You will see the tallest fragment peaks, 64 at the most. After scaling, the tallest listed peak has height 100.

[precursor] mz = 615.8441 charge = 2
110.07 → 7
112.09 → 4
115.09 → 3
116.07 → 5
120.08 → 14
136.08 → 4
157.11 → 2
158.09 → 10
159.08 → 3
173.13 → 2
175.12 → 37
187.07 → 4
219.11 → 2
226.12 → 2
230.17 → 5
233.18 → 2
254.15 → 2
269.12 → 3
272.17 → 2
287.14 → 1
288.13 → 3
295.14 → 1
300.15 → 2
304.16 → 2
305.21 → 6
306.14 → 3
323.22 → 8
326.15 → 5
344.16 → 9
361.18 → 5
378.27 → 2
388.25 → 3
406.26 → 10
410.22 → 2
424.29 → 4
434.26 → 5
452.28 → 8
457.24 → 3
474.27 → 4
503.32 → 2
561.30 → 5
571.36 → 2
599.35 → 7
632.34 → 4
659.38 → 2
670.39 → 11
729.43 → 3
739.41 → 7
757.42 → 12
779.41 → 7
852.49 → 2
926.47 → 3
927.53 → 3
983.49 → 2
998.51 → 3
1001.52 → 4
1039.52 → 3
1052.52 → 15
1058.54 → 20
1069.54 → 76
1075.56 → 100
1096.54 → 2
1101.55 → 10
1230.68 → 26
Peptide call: (+304.21)-FFASIGER 0.99
Molecular formula: C51[13C]7H88N12[15N]2O15 | Calculated monoisotopic mass: 1229.6729 Da | Precursor mass error: +0.6 ppm | Bond coverage: 7 of 7 | Order not shown by the fragments: none
Fragment matches:
| m/z | ion |
|---|---|
| 112.09 | imm. R-NH3 |
| 120.08 | imm. F |
| 157.11 | y1-H2O |
| 158.09 | y1-NH3 |
| 175.12 | y1 |
| 287.14 | y2-NH3 |
| 288.13 | internal-FAS-H2O |
| 304.16 | y2 |
| 305.21 | tag ion |
| 306.14 | internal-FAS |
| 344.16 | y3-NH3 |
| 361.18 | y3 |
| 424.29 | a1 |
| 452.28 | b1 |
| 457.24 | y4-NH3 |
| 474.27 | y4 |
| 561.30 | y5 |
| 571.36 | a2 |
| 599.35 | b2 |
| 632.34 | y6 |
| 670.39 | b3 |
| 729.43 | a4 |
| 739.41 | b4-H2O |
| 757.42 | b4 |
| 779.41 | y7 |
| 852.49 | b5-H2O |
| 927.53 | b6 |
| 1230.68 | precursor |

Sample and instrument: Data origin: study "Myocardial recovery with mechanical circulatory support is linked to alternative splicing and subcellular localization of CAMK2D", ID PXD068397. The sample was obtained from Homo sapiens. Digestion protease: trypsin. Mass spectrometer: Q Exactive HF-X. Multiply charged fragments may be listed at their singly charged m/z, since the data were charge-deconvoluted.